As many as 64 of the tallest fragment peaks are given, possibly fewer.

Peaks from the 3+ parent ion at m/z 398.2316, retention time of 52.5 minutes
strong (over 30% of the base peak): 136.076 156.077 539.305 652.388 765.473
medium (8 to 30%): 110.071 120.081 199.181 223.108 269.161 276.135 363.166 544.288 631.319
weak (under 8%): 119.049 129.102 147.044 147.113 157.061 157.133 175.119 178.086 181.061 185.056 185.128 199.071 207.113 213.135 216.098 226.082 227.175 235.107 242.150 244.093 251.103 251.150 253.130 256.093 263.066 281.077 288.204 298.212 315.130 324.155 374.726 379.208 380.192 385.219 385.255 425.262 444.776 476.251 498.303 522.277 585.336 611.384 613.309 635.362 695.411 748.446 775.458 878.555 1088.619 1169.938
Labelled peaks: 110.07 [Imm-H], 175.12 [y1+], 213.14 [y3++], 216.10 [a2+], 226.08 [b2-H2O+], 244.09 [b2+], 288.20 [y2+], 298.21 [internal AIL], 315.13 [b3+], 374.73 [y6-NH3++], 425.26 [y3+], 522.28 [y4-NH3+], 539.31 [y4+], 635.36 [y5-NH3+], 652.39 [y5+], 748.45 [y6-NH3+], 765.47 [y6+], 878.56 [y7+]
Ranking:
  NEAILINHLR: 99%
Formula: C52H89N17O15
Error: +0.5 ppm
Matched intensity: 31%
Bonds covered: 8 of 9
Observed mass: 1191.673 Da
Order not shown by the fragments: N1-E2

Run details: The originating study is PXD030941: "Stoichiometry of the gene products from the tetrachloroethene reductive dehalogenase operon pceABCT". The digestion used trypsin. For these measurements the instrument was Orbitrap Exploris 480.